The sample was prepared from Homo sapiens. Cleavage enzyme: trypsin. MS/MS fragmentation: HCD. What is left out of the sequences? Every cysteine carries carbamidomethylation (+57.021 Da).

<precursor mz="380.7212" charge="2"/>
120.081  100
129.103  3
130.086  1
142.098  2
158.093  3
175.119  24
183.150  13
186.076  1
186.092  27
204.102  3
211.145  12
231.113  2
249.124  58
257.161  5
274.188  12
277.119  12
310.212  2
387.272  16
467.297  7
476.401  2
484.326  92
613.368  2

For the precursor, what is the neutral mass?
The neutral mass is 759.428 Da, from (m/z − 1.00728) × 2.

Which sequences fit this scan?
FEPLVR - very high, 99%

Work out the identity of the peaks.
120.081: immonium F
484.326: y4
249.124: a2
175.119: y1
387.272: y3
183.150: PL-CO internal
274.188: y2
211.145: PL internal
277.119: b2
467.297: y4-NH3
257.161: y2-NH3
158.093: y1-NH3
310.212: PLV internal
613.368: y5